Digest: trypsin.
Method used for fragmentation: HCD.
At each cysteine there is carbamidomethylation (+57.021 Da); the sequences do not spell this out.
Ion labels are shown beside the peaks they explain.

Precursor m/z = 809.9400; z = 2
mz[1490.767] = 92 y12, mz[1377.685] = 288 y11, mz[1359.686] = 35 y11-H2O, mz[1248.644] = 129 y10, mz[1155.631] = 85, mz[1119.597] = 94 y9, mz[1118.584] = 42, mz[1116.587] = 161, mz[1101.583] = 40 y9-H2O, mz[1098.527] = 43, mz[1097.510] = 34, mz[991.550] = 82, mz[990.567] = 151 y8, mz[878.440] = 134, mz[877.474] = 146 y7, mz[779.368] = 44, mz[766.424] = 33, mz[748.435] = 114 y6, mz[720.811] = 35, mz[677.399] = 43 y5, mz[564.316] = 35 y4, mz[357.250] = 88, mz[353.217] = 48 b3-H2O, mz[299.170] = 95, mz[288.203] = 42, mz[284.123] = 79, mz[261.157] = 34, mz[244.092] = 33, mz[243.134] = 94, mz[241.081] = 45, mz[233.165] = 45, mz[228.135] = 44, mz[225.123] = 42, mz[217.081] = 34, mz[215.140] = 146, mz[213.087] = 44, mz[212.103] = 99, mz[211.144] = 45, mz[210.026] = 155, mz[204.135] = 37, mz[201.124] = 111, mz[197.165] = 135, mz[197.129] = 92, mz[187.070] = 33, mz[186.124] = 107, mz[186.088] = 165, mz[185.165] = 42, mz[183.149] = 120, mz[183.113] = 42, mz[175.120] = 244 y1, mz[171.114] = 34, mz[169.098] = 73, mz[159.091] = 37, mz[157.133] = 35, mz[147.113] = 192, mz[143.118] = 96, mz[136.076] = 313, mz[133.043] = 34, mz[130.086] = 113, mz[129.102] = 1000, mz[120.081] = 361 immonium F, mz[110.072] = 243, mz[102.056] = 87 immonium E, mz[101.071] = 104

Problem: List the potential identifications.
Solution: KIEEELEALFLER
Probability correct: 98%

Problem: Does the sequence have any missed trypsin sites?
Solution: 1 found, after K1.

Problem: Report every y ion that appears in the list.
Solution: y1, y4, y5, y6, y7, y8, y9, y10, y11 and y12.

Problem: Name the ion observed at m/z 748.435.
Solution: The ion at m/z 748.435 is y6, corresponding to the last 6 residues (ALFLER), charge 1+.

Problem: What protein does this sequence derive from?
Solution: Transmembrane and coiled-coil domain-containing protein 5A (TMCO5A, Q8N6Q1), residues 176 to 188.